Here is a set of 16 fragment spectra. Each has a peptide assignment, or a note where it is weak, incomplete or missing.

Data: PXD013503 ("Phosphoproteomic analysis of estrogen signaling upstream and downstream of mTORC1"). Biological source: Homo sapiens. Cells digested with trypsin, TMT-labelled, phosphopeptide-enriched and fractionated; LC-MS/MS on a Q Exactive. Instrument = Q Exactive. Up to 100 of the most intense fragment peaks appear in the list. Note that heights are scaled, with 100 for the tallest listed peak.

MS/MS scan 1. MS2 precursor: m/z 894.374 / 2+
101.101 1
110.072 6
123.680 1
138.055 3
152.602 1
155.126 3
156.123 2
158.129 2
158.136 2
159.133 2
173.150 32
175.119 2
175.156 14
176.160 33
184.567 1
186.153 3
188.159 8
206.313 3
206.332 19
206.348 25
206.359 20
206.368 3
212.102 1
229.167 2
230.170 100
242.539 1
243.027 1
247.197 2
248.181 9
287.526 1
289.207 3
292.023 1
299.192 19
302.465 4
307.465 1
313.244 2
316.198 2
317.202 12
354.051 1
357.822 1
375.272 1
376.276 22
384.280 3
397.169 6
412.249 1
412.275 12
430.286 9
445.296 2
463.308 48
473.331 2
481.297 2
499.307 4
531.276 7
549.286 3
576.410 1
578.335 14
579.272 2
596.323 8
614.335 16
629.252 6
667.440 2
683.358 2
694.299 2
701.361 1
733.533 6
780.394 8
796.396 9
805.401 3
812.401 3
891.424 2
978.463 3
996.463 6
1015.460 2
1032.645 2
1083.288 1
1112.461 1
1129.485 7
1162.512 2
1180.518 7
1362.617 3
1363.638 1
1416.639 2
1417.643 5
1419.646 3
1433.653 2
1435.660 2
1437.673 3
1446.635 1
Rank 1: [TMT6plex]-S[Phospho]LSDS[Phospho]ESDDSK[TMT6plex]
Confidence: moderate
Other contenders: [TMT6plex]-S[Phospho]LSDSES[Phospho]DDSK[TMT6plex], very low; [TMT6plex]-S[Phospho]LS[Phospho]DSESDDSK[TMT6plex], very low
Fragment matches for the leading candidate: {"y1": 376.276, "y2": 463.308, "y3": 578.335, "y5": 780.394, "b1": 397.169, "y2-H2O": 445.296, "y6-H2O": 891.424, "y7-H3PO4": 978.463, "y9-H3PO4": 1180.518, "b2-H3PO4": 412.275, "b3-H3PO4": 499.307, "b3-H2O": 579.272, "b4-H3PO4": 614.335, "b4-H2O": 694.299, "cleaved tag": 230.170}

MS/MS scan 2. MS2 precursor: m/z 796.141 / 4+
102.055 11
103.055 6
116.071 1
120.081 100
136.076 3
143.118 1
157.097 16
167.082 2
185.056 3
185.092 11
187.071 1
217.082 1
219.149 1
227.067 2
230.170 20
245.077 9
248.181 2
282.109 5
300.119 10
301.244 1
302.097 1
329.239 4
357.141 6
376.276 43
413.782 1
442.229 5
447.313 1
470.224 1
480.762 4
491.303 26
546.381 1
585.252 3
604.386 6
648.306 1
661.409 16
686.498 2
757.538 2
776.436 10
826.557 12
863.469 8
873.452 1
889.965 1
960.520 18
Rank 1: [TMT6plex]-VK[TMT6plex]AS[Phospho]PIT[Phospho]NDGEDEFVPSDGLDK[TMT6plex] as its M+1 isotope
Confidence: very high
Modifications: a TMT 6/10/11-plex tag on the N-terminus, a TMT 6/10/11-plex tag on K2, phosphorylation on S4, phosphorylation on T7 and a TMT 6/10/11-plex tag on K22
Molecular formula: C124[13C]12H219N28[15N]3O51P2
Fragment matches: {"y1": 376.276, "y2": 491.303, "y3": 604.386, "y4": 661.409, "y5": 776.436, "y6": 863.469, "y7": 960.520, "y7++": 480.762, "b1": 329.239, "b2": 686.498, "b3": 757.538, "b4-H3PO4": 826.557, "b4-H3PO4++": 413.782, "a1": 301.244, "internal-PS-CO": 157.097, "internal-PS-H2O": 167.082, "internal-PS": 185.092, "internal-GE": 187.071, "internal-ED-CO": 217.082, "internal-ED-H2O": 227.067, "internal-ED": 245.077, "internal-PSD-H2O": 282.109, "internal-PSD": 300.119, "internal-DGE": 302.097, "internal-PSDG": 357.141, "internal-PSDGL": 470.224, "internal-PSDGLD": 585.252, "E immonium": 102.055, "F immonium": 120.081, "cleaved tag": 230.170}

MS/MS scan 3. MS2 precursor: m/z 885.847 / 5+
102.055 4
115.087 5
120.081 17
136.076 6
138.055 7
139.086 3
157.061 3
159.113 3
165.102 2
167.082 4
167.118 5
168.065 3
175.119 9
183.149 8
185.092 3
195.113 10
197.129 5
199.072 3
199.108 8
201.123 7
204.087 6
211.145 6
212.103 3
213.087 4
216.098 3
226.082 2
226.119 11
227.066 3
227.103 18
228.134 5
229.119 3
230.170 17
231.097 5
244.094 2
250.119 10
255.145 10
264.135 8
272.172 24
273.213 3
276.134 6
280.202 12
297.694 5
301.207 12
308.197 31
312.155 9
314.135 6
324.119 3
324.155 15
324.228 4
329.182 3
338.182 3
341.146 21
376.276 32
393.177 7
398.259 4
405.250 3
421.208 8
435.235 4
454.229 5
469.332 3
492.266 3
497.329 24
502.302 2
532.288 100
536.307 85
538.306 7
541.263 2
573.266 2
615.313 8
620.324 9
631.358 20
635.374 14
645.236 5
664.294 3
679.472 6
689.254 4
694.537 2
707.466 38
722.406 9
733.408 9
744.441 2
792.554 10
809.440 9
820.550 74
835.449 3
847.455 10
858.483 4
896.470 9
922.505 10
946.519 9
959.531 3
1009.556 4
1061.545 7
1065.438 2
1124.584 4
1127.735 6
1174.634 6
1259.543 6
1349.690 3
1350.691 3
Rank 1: no confident match

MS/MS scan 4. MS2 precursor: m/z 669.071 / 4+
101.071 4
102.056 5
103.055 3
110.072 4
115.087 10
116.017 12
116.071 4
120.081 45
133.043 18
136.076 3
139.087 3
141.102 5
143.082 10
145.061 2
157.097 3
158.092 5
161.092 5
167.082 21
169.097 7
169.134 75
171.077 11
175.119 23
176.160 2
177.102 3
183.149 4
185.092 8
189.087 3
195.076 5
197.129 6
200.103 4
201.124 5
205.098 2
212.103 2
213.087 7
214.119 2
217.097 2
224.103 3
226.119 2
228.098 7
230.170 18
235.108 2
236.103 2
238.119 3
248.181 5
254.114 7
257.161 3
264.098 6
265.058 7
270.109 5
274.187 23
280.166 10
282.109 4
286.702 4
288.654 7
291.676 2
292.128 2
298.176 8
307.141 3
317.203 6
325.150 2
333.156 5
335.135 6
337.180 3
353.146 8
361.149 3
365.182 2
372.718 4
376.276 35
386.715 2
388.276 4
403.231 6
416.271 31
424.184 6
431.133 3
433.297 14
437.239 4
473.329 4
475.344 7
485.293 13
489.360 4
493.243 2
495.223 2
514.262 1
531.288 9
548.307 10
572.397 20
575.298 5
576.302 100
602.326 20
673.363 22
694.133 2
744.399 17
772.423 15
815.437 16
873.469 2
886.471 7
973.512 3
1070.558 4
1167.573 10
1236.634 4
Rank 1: no confident match

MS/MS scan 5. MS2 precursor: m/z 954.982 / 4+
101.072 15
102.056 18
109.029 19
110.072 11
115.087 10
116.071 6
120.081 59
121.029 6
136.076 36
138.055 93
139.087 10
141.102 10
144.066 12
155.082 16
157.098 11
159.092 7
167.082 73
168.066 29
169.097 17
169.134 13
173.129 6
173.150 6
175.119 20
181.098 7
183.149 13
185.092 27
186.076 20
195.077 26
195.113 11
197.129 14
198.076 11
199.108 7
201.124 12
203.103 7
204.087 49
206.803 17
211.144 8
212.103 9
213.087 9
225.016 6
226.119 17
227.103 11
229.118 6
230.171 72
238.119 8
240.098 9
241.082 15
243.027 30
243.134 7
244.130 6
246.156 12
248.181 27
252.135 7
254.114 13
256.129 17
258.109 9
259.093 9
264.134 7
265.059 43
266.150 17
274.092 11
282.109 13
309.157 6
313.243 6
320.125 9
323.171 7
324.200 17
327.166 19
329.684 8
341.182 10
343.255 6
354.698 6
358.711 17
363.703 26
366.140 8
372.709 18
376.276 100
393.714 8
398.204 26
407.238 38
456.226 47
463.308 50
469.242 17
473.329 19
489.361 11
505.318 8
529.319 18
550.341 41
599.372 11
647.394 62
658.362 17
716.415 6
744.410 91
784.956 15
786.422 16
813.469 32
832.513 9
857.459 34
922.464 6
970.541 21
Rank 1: no reliable match

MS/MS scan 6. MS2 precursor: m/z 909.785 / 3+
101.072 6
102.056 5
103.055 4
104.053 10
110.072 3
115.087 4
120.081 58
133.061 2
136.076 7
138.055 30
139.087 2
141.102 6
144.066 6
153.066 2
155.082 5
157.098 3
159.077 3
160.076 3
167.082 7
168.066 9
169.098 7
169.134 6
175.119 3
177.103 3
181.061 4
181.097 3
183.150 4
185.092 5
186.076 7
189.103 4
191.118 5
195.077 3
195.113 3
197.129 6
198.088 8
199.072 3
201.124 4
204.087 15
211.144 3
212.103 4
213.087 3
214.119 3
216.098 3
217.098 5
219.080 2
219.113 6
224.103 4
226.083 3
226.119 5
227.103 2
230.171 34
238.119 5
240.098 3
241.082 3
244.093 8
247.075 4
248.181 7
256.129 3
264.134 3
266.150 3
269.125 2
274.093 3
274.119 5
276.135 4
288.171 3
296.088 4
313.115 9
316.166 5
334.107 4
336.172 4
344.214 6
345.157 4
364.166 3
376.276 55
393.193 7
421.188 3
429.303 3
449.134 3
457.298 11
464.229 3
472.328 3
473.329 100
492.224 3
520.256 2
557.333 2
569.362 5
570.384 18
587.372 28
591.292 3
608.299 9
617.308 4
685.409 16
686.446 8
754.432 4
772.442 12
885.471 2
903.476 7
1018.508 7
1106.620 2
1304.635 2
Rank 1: unidentified

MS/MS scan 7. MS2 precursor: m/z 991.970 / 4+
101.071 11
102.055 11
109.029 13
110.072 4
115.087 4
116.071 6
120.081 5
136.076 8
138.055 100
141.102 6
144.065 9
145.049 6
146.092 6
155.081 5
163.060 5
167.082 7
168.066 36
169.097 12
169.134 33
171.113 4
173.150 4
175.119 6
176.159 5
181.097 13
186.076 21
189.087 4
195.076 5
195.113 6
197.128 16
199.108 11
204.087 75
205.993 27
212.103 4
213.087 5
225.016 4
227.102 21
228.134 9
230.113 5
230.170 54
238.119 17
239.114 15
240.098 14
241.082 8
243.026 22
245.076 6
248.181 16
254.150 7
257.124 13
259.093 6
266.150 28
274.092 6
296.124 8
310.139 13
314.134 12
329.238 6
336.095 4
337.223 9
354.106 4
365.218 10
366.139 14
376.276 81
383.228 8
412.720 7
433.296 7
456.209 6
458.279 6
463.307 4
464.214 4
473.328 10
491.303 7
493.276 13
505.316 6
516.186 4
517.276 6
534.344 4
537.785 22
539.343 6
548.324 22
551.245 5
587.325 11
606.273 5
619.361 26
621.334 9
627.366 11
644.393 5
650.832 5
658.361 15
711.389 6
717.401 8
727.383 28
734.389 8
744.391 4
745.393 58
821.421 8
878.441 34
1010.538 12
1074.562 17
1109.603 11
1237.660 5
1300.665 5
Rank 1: no peptide assigned

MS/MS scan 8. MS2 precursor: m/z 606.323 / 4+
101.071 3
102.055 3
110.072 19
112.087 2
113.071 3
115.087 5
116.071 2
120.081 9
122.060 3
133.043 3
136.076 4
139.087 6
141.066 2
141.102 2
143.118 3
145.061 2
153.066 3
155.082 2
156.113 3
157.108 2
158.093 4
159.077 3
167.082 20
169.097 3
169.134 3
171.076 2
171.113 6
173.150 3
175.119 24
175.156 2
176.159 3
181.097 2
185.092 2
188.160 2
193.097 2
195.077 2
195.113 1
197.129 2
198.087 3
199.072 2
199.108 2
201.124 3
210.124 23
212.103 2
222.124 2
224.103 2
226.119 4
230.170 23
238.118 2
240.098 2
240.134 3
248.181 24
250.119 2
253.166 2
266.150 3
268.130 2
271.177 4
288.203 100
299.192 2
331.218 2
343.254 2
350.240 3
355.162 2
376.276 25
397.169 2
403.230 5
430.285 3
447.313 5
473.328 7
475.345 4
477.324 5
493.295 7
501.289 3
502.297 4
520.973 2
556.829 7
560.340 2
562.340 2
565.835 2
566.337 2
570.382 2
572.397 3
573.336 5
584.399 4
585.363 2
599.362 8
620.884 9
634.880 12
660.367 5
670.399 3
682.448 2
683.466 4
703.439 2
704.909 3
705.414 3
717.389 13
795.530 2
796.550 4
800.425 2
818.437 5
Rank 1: no confident match

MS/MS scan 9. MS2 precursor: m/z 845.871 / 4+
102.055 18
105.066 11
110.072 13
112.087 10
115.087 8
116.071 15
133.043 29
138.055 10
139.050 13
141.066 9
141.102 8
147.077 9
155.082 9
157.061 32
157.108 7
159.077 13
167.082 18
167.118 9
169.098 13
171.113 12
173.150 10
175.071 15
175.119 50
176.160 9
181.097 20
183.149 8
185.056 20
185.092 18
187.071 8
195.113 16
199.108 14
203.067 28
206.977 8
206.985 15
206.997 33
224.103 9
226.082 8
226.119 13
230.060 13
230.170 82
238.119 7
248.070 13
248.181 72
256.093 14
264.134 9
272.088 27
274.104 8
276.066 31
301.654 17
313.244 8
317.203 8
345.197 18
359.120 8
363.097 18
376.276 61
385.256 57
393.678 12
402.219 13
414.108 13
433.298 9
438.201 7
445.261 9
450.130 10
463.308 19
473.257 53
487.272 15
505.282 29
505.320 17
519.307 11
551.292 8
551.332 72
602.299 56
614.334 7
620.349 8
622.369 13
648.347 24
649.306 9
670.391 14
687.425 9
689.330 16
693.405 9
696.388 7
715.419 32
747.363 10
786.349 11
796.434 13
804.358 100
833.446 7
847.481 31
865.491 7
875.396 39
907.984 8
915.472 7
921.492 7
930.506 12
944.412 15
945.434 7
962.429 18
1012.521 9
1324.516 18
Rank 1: not identified

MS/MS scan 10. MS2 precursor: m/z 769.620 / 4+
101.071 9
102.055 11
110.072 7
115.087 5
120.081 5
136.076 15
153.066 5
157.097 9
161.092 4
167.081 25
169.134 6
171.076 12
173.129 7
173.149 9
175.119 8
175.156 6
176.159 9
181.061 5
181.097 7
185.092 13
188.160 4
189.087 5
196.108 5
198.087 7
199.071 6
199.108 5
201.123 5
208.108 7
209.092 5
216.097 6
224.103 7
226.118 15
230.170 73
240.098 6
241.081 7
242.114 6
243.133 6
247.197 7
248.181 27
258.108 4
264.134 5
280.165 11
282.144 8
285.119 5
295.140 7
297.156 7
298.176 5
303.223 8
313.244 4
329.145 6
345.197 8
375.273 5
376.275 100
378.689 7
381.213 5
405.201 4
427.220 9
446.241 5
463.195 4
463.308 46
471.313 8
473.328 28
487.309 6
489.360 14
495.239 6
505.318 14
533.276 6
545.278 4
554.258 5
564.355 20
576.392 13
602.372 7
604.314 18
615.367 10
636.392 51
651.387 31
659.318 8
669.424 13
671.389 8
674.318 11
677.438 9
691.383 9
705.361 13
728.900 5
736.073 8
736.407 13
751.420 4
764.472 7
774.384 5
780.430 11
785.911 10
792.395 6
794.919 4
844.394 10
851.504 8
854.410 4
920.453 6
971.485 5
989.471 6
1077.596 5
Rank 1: none found

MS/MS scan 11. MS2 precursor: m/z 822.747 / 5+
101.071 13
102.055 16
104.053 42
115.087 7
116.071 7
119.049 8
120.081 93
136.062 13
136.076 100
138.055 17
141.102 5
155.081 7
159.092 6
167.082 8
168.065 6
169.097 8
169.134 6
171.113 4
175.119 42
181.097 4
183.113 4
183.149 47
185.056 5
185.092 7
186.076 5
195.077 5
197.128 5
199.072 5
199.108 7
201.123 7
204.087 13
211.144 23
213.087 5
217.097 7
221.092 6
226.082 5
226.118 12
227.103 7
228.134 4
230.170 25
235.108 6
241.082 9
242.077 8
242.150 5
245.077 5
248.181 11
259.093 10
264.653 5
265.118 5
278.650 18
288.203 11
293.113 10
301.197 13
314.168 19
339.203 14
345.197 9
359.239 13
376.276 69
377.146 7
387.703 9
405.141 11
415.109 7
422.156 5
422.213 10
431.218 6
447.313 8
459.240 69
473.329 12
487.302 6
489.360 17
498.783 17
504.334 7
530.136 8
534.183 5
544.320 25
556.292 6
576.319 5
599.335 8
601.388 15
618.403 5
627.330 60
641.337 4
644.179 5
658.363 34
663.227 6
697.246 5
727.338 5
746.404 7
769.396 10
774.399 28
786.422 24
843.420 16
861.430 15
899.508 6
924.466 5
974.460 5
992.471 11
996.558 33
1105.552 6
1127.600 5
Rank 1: none found

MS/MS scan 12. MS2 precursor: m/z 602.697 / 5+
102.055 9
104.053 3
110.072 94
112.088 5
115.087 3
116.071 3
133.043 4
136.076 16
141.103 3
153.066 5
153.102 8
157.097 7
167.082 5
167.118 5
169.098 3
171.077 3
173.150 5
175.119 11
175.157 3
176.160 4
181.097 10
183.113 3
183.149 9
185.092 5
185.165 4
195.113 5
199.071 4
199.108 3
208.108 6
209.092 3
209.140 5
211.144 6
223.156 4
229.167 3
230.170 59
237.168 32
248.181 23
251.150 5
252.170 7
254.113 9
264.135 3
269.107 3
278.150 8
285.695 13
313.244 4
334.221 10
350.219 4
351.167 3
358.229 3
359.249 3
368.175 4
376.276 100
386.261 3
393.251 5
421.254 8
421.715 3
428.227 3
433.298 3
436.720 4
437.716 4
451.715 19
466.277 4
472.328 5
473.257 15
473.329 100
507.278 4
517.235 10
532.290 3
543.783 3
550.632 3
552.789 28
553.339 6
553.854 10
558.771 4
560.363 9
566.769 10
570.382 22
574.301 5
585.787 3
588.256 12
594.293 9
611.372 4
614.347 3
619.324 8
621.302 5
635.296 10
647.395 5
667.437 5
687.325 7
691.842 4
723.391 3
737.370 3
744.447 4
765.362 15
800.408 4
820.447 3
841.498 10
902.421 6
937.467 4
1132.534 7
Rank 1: unidentified

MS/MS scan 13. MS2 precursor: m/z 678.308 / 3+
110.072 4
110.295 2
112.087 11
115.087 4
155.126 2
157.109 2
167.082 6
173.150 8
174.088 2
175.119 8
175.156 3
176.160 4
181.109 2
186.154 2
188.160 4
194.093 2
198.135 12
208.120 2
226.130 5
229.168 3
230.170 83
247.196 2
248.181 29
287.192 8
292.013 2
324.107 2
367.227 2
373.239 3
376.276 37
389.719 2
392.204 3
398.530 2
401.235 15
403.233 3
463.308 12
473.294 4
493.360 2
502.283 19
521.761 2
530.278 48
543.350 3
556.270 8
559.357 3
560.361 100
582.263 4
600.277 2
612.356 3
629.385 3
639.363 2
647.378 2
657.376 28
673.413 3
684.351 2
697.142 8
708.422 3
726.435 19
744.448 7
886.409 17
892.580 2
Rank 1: [TMT6plex]-GNEPGSDRS[Phospho]PS[Phospho]PSK[TMT6plex]
Confidence: high
Modifications: a TMT 6/10/11-plex tag on the N-terminus, phosphorylation on S9, phosphorylation on S11 and a TMT 6/10/11-plex tag on K14
Molecular formula: C72[13C]8H133N21[15N]2O34P2
Fragment matches: {"y1": 376.276, "y2": 463.308, "y3": 560.361, "b1": 287.192, "b2": 401.235, "b3": 530.278, "b5": 684.351, "b7": 886.409, "b8++": 521.761, "y4-H3PO4": 629.385, "y5-H3PO4": 726.435, "b9-H3PO4++": 556.270, "a2": 373.239, "a3": 502.283, "internal-RS[Phospho]": 324.107, "R-NH3 immonium": 112.087, "cleaved tag": 230.170}

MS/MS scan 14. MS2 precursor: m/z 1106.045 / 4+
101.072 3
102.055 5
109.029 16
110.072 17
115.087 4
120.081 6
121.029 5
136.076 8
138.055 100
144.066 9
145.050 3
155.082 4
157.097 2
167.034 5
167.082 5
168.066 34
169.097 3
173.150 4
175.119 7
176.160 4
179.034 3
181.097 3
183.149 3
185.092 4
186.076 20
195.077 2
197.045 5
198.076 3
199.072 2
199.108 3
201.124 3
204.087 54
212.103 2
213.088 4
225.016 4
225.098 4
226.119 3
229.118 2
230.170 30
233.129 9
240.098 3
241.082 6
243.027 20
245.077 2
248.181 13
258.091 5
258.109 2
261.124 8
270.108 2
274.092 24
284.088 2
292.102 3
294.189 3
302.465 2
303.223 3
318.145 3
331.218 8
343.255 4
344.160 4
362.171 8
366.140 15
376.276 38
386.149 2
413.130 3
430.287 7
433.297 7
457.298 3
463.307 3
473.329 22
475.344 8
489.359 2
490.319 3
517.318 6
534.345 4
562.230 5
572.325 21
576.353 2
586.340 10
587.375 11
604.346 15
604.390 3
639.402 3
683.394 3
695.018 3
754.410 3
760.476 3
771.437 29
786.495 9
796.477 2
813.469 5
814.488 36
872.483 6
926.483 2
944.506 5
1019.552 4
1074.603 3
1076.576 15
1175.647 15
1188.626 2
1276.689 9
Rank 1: none found

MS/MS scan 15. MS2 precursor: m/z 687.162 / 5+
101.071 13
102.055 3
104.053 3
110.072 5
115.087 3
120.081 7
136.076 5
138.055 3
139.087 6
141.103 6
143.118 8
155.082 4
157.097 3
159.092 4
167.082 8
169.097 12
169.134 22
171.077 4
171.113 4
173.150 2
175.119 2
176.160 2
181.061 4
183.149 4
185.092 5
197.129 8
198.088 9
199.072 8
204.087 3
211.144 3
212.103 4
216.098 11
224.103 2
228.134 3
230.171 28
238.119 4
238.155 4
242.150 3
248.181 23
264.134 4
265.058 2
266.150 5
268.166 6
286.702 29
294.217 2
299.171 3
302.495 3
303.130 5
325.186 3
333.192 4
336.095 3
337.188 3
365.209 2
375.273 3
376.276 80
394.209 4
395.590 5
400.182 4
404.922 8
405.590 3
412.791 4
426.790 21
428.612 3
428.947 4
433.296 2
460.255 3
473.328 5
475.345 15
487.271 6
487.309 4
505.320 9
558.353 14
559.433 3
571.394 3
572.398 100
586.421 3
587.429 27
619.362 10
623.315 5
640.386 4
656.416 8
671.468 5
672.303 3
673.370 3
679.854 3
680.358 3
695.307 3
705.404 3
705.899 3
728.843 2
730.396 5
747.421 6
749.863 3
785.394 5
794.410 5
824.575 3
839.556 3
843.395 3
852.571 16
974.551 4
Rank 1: no peptide assigned

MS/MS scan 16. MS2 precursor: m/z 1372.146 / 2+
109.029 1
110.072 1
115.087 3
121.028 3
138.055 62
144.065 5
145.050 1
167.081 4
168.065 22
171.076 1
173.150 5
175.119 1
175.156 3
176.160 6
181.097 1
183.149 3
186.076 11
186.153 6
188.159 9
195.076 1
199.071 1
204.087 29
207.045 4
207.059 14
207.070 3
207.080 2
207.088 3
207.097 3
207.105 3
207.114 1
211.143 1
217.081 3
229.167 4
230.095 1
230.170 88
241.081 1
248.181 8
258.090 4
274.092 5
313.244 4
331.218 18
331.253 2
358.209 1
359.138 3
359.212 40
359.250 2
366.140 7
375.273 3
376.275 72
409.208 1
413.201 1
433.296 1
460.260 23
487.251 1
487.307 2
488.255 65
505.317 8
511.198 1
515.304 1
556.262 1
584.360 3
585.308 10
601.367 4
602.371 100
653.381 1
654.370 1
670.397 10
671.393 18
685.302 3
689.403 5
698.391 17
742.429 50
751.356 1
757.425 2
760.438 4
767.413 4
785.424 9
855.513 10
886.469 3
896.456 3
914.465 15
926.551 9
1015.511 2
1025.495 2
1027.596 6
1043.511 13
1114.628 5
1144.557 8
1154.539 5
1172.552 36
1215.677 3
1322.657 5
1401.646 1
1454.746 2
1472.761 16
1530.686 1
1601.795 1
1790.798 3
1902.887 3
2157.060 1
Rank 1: unidentified